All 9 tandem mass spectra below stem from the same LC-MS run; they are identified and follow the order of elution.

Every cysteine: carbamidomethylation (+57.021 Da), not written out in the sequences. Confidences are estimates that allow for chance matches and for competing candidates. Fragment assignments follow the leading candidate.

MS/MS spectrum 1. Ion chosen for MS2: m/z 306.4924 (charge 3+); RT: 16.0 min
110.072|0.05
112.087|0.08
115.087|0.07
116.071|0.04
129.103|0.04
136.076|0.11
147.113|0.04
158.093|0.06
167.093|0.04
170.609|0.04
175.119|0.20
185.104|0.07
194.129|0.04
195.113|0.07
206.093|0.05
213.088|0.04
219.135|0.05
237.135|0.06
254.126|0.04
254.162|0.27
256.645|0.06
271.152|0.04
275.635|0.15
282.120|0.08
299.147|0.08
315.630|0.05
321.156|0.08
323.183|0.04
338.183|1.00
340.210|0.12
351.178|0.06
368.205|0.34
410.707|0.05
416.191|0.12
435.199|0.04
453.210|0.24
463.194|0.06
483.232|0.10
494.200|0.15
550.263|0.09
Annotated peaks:
175.119	y1
338.183	y2
453.210	y3
550.263	y4
275.635	y4++
410.707	y6++
254.162	b2
368.205	b3
158.093	y1-NH3
321.156	y2-NH3
435.199	y3-H2O
237.135	b2-NH3
351.178	b3-NH3
340.210	a3
213.088	internal-PD
271.152	internal-RN
483.232	internal-RNPD
112.087	imm(R-NH3)
136.076	imm(Y)
Peptide: PRNPDYR
Estimated confidence: 0.99
Molecular formula: C39H60N14O12; Backbone bonds with an ion: 6 of 6; Residues the ladder does not order: none

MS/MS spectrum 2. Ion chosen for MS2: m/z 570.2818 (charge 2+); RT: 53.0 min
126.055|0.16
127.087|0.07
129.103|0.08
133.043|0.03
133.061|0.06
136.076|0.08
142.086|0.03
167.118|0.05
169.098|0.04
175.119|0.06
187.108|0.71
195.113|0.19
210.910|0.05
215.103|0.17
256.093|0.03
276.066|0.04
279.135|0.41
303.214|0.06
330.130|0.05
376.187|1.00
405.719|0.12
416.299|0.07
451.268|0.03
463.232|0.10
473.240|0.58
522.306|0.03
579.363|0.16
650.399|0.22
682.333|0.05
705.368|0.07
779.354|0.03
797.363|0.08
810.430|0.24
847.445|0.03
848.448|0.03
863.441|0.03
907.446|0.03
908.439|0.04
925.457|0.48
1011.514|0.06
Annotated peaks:
303.214	y2
416.299	y3
579.363	y4
650.399	y5
810.430	y6
405.719	y6++
925.457	y7
463.232	y7++
215.103	b2
330.130	b3
129.103	y1-H2O
907.446	y7-H2O
908.439	y7-NH3
187.108	a2
276.066	internal-DC
133.043	imm(C(cam))
136.076	imm(Y)
Peptide: DVDCAYLRK
Estimated confidence: 0.99
Molecular formula: C48H78N14O16S; Backbone bonds with an ion: 6 of 8; Residues the ladder does not order: D1-V2, R8-K9

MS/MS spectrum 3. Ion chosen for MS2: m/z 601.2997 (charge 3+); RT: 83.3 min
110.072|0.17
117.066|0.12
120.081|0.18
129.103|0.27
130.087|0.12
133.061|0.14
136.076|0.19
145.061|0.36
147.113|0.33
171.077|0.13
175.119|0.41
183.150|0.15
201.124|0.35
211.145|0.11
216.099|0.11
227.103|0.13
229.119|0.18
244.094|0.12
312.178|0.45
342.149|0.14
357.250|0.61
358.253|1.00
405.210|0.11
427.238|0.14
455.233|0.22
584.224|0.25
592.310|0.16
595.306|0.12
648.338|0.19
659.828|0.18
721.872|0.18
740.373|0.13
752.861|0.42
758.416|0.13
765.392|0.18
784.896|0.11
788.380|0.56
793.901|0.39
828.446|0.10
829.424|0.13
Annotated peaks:
147.113	y1
405.210	y4
648.338	y12++
721.872	y13++
765.392	y14++
793.901	y15++
829.424	y16++
145.061	b2
216.099	b3
129.103	y1-H2O
130.087	y1-NH3
784.896	y15-H2O++
117.066	a2
120.081	imm(F)
136.076	imm(Y)
Peptide: SGAGSFGSRSLYNLGSNK
Estimated confidence: 0.90
Molecular formula: C76H120N24O27; Backbone bonds with an ion: 7 of 17; Residues the ladder does not order: S1-G2, G7-L14, G15-N17

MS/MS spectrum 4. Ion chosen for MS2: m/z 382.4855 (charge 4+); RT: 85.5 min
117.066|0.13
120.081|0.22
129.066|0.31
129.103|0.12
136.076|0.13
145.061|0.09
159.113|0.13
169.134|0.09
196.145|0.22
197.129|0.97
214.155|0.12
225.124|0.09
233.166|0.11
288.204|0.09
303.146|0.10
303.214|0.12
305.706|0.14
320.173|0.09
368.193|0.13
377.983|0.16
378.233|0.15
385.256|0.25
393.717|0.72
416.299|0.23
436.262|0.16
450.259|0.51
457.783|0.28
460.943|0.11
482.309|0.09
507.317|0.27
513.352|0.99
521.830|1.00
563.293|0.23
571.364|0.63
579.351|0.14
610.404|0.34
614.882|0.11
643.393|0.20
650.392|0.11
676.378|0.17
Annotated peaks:
303.214	y2
416.299	y3
513.352	y4
610.404	y5
305.706	y5++
521.830	y8++
571.364	y9++
614.882	y10++
643.393	y11++
460.943	b12+++
129.103	y1-H2O
225.124	b2-NH3
368.193	b4-H2O
393.717	b7-H2O++
450.259	b8-H2O++
214.155	a2
377.983	p-H2O++++
378.233	p-NH3++++
117.066	internal-GS-CO
145.061	internal-GS
320.173	internal-YR
136.076	imm(Y)
Peptide: QIGSVYRLPPLRK
Estimated confidence: 0.99
Molecular formula: C70H119N21O17; Backbone bonds with an ion: 9 of 12; Residues the ladder does not order: Q1-I2, Y6-L8

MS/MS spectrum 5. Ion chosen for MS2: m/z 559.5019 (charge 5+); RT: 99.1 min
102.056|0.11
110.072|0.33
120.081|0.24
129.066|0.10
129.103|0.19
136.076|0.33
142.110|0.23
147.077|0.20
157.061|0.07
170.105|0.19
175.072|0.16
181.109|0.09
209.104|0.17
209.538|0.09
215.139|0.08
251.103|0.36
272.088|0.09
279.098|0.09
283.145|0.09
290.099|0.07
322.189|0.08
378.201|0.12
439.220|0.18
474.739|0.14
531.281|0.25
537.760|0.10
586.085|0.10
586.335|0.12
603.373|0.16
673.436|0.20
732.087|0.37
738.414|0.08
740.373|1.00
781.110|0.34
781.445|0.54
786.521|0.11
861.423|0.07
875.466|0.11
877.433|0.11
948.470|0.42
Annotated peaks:
673.436	y6
786.521	y7
603.373	y11++
732.087	y20+++
781.110	y21+++
175.072	b2
290.099	b3
129.103	y1-H2O
157.061	b2-H2O
272.088	b3-H2O
147.077	a2
102.056	imm(E)
120.081	imm(F)
136.076	imm(Y)
781.445	y21+++ iso1
Peptide: SSDYFGNGRVTEFKYGAKLGTVIRK
Estimated confidence: 0.90
Molecular formula: C126H197N35O37; Backbone bonds with an ion: 7 of 24; Residues the ladder does not order: G6-K14, Y15-K18, G20-K25

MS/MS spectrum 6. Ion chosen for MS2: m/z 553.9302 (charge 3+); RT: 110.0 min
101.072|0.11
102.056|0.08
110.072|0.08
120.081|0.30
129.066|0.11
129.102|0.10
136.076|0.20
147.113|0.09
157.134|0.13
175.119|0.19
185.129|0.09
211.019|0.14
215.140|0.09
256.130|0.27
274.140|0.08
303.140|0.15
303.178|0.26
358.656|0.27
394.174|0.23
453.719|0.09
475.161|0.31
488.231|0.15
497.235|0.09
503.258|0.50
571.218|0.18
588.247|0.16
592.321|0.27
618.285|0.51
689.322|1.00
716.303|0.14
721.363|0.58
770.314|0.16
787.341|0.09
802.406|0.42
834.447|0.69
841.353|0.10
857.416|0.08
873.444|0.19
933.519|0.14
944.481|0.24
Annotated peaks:
175.119	y1
303.178	y2
503.258	y4
618.285	y5
689.322	y6
802.406	y7
873.444	y8
944.481	y9
475.161	b4
588.247	b5
716.303	b6
787.341	b7
571.218	b5-NH3
770.314	b7-NH3
841.353	b8-NH3
101.072	a1
157.134	internal-AI-CO
185.129	internal-AI
102.056	imm(E)
Peptide: QCAN[Deamidated]LQAAIADAEQR
Estimated confidence: 0.99
Molecular formula: C66H110N22O26S; Backbone bonds with an ion: 10 of 14; Residues the ladder does not order: Q1-N4, A12-E13

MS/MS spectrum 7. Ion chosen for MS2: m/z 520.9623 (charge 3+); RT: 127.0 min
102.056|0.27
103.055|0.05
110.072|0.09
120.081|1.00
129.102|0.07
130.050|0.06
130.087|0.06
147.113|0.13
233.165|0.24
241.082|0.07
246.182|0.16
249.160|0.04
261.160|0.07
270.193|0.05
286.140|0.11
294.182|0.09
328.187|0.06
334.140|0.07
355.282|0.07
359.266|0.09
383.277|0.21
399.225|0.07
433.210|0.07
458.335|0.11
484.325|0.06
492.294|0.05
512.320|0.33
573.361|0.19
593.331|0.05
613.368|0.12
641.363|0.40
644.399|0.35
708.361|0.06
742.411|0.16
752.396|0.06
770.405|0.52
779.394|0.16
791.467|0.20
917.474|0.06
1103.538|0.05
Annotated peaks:
147.113	y1
246.182	y2
359.266	y3
458.335	y4
573.361	y5
644.399	y6
791.467	y7
270.193	b2
383.277	b3
512.320	b4
641.363	b5
770.405	b6
917.474	b7
1103.538	b9
129.102	y1-H2O
130.087	y1-NH3
752.396	b6-H2O
355.282	a3
484.325	a4
613.368	a5
742.411	a6
286.140	internal-ADV
328.187	internal-DVI
334.140	internal-FAD
399.225	internal-ADVI
433.210	internal-FADV
102.056	imm(E)
120.081	imm(F)
Peptide: RLLEQ[Deamidated]EFADVIVK
Estimated confidence: 0.99
Molecular formula: C71H117N17O22; Backbone bonds with an ion: 11 of 12; Residues the ladder does not order: R1-L2

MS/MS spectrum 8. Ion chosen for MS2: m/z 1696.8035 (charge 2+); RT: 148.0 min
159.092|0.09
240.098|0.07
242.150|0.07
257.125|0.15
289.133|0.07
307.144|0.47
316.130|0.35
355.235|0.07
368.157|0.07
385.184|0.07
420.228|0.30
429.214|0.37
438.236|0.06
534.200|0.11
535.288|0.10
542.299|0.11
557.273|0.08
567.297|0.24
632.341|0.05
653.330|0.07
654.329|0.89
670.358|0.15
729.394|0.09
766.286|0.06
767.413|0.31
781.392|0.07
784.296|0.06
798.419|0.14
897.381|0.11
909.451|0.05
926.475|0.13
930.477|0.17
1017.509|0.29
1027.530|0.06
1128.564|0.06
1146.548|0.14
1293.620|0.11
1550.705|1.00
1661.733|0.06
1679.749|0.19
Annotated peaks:
307.144	y2
420.228	y3
567.297	y4
654.329	y5
767.413	y6
930.477	y7
1017.509	y8
1146.548	y9
1293.620	y10
1550.705	y12
1679.749	y13
316.130	b2
429.214	b3
542.299	b4
670.358	b5
798.419	b6
926.475	b7
1027.530	b8
1128.564	b9
289.133	y2-H2O
1661.733	y13-H2O
653.330	b5-NH3
781.392	b6-NH3
909.451	b7-NH3
242.150	internal-LQ
257.125	internal-QQ
355.235	internal-LLQ
385.184	internal-QQQ
534.200	internal-EPCF
784.296	internal-PCFESY
159.092	imm(W)
Peptide: WELLQQQTTGSGPSSLEPCFESYISFLCK
Estimated confidence: 0.99
Molecular formula: C151H226N36O49S2; Backbone bonds with an ion: 19 of 28; Residues the ladder does not order: W1-E2, G10-L16, P18-C19, C28-K29

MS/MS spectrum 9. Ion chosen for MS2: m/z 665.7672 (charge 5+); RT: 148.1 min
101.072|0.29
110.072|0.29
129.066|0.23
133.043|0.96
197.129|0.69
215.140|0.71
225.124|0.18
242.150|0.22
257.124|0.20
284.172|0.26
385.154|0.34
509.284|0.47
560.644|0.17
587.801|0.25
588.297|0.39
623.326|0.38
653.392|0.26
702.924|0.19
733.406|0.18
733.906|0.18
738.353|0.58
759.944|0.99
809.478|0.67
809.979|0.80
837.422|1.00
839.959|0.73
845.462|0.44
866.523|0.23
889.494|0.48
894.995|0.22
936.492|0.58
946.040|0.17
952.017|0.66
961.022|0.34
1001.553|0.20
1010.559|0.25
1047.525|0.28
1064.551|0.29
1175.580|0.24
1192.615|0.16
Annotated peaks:
284.172	y2
509.284	y4
623.326	y5
738.353	y6
837.422	y7
936.492	y8
1064.551	y9
1192.615	y10
961.022	b16++
1010.559	b17++
1047.525	y9-NH3
1175.580	y10-NH3
587.801	y10-H2O++
588.297	y10-NH3++
225.124	b2-H2O
385.154	b3-H2O
845.462	b14-H2O++
894.995	b15-H2O++
952.017	b16-H2O++
1001.553	b17-H2O++
215.140	a2
242.150	internal-IQ
257.124	internal-QQ
101.072	imm(Q)
110.072	imm(H)
133.043	imm(C(cam))
Peptide: EICPLIRIFIHSLDVNVIQQVVDNPQHK
Estimated confidence: 0.90
Molecular formula: C149H242N42O42S; Backbone bonds with an ion: 10 of 27; Residues the ladder does not order: E1-N16, P25-Q26, H27-K28

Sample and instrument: Origin (species): Homo sapiens. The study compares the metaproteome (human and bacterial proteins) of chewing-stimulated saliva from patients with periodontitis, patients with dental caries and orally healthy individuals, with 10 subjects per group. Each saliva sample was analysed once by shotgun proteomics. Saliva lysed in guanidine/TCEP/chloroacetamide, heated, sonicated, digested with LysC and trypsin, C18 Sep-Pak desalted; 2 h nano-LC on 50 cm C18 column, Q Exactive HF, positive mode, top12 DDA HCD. Conditions of this sample: material: stimulated saliva; extract: LysC and trypsin digest; method: nano-LC C18 reversed phase, Q Exactive HF, top12 DDA HCD. Digestion protease: trypsin. Ions fragmented via HCD.